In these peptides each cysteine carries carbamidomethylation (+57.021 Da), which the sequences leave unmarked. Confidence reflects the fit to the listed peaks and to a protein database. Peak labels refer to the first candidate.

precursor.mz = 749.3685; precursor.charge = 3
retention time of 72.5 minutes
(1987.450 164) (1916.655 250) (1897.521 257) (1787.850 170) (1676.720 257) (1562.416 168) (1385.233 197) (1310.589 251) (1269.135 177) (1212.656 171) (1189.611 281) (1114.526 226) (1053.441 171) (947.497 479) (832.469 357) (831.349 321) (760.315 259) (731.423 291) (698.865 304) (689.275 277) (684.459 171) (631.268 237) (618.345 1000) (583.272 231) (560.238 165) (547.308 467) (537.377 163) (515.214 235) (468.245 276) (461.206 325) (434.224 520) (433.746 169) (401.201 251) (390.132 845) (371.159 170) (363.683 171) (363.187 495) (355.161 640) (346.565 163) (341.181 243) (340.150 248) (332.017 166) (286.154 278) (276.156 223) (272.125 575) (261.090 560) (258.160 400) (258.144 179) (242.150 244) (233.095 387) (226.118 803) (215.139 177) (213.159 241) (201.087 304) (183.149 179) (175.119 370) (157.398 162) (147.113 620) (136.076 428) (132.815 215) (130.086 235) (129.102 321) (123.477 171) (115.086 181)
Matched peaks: y1-H2O (129.102), y1-NH3 (130.086), y1 (147.113), internal AE (201.087), internal TI (215.139), internal PQ (226.118), a2 (233.095), y2-H2O (258.144), b2 (261.090), internal AEA (272.125), y2 (276.156), internal PQE (355.161), y3 (363.187), b3 (390.132), internal DTIA (401.201), y4 (434.224), internal PQEL (468.245), y5 (547.308), b5 (560.238), internal PQELD (583.272), y6 (618.345), b6 (689.275), y13-H2O²⁺ (698.865), y7 (731.423), b7 (760.315), b8 (831.349), y8 (832.469), y9 (947.497)
Candidate sequences:
1) MEEVAEAAPQELDTIALASEK at M+1, probability 90%
Modified residues: none
Monoisotopic mass: 2244.0831 Da
Share of listed intensity explained: 59%
Bond coverage: 15 of 20
Protein: Pseudouridylate synthase RPUSD2 (RPUSD2, Q8IZ73)
Neutral mass: 2245.084 Da (M+1 peak)
Stretches of unproven order: M1-E2, V4-A5, P9-L12

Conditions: The analysed material came from Homo sapiens. The sample: clinical group: histologically normal; time: adult; material: retina; extract: basic reversed-phase peptide fractionation; method: basic reversed-phase fractionation, LTQ Orbitrap Elite; fraction: 22. Digestion of the proteins employed trypsin. Which fragmentation method? HCD.